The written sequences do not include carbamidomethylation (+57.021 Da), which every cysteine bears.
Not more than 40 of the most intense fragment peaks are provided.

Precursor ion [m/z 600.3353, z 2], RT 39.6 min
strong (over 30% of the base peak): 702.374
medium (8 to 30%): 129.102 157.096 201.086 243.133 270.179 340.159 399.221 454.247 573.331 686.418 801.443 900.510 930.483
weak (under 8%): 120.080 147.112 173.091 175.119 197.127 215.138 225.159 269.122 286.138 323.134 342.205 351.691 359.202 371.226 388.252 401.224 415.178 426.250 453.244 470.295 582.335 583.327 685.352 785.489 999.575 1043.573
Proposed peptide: GVLEVPTESIR (99%)
Modifications: none
Chemical formula: C52H90N14O18
Monoisotopic mass: 1198.6558 Da
Precursor error: +0.2 ppm
Cleavages seen: 5 of 10
From protein: Dynamin-like GTPase OPA1, mitochondrial (eat-3, Q18965)
Location: 826-836
Protein's organism: Caenorhabditis elegans
Order not shown by the fragments: G1-V2, P6-I10
Peak assignments: y6 at 702.37; y7 at 801.44; int. LE at 243.13; y8 at 930.48; a2 at 129.10; b4 at 399.22; b3 at 270.18; b2 at 157.10; y6(2+) at 351.69; y9 at 1043.57; int. LE-CO at 215.14; y1 at 175.12; int. PTES at 415.18; a4 at 371.23; int. VP at 197.13; y7(2+) at 401.22; y6-NH3 at 685.35

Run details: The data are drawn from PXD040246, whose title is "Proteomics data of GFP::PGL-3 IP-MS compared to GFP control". Source species: Caenorhabditis elegans. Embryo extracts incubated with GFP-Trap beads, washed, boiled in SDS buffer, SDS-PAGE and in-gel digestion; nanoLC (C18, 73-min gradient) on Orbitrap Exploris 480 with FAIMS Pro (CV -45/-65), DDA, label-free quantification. Enzymatic digestion was performed using trypsin. These are HCD spectra acquired on Orbitrap Exploris 480.